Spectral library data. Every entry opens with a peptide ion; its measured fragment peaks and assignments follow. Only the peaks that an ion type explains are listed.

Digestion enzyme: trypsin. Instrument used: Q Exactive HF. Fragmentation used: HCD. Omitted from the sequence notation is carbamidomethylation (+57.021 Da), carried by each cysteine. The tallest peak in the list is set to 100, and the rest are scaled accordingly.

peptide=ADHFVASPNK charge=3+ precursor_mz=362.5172
120.081(74) <immonium F>
129.102(100) <y1-H2O>
130.086(25) <y1-NH3>
131.081(13) <y2 2+>
147.113(38) <y1>
157.097(9) <int(SP-CO)>
159.076(14) <a2>
167.082(9) <int(SP-H2O)>
179.608(23) <y3 2+>
185.092(11) <int(SP)>
212.103(29) <int(PN)>
225.098(7) <int(DH-CO)>
244.129(13) <y2-NH3>
253.093(25) <int(DH)>
261.156(33) <y2>
285.135(7) <int(HF)>
306.119(10) <b3-H2O>
324.130(52) <b3>
340.197(7) <y3-H2O>
341.184(14) <y3-NH3>
358.209(77) <y3>
400.163(15) <int(DHF)>
445.241(41) <y4>
498.268(12) <y5-H2O>
516.280(18) <y5>
570.268(36) <b5>
641.303(18) <b6>
762.411(7) <y7>
Reliability: confident, 99%

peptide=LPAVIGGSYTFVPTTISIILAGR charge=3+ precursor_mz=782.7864
120.081(81) <immonium F>
136.076(16) <immonium Y>
169.098(4) <int(PA)>
171.113(10) <int(AV)>
173.129(3) <int(IS-CO)>
175.119(6) <y1>
181.098(6) <int(PT-H2O)>
183.149(11) <a2>
199.108(9) <int(PT)>
201.124(3) <int(IS)>
211.144(9) <b2>
232.140(5) <y2>
268.165(6) <int(PAV)>
282.145(15) <int(PTT-H2O)>
282.181(4) <b3>
300.155(7) <int(PTT)>
303.179(9) <y3>
353.254(5) <a4>
381.250(12) <b4>
416.261(8) <y4>
494.336(7) <b5>
529.346(19) <y5>
571.351(15) <y11 2+>
642.431(13) <y6>
729.462(40) <y7>
840.464(4) <b9-H2O>
842.552(15) <y8>
858.476(5) <b9>
941.508(25) <b10-H2O>
943.594(18) <y9>
959.517(14) <b10>
1044.643(14) <y10>
1088.578(7) <b11-H2O>
1106.585(14) <b11>
1123.687(10) <y11-H2O>
1141.692(100) <y11>
1205.654(12) <b12>
Reliability: confident, 99%

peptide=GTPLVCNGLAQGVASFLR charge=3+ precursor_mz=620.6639
120.081(12) <immonium F>
131.082(12) <a2>
143.118(4) <int(GL-CO)>
159.076(12) <b2>
171.113(4) <int(GL)>
175.119(17) <y1>
183.149(20) <int(PL-CO)>
186.087(5) <int(QG)>
200.103(16) <int(AQ)>
211.144(26) <int(PL)>
238.118(10) <b3-H2O>
257.125(4) <int(AQG)>
271.176(5) <y2-NH3>
275.081(5) <int(CN)>
285.157(7) <int(NGL)>
288.202(5) <y2>
310.213(10) <int(PLV)>
332.103(10) <int(CNG)>
341.218(6) <a4>
369.214(10) <b4>
430.244(14) <y8-H2O 2+>
435.272(10) <y3>
445.185(7) <int(CNGL)>
450.271(6) <b5-H2O>
468.282(7) <b5>
470.239(5) <int(PLVC)>
522.303(40) <y4>
593.340(94) <y5>
641.304(20) <int(PLVCNG)>
692.408(20) <y6>
737.380(8) <y14-H2O 2+>
749.429(100) <y7>
781.371(6) <b8-H2O>
799.375(4) <b8>
860.469(13) <y8-NH3>
877.489(43) <y8>
931.507(7) <y9-NH3>
948.523(35) <y9>
1118.629(5) <y11>
1392.708(5) <y13>
Reliability: confident, 99%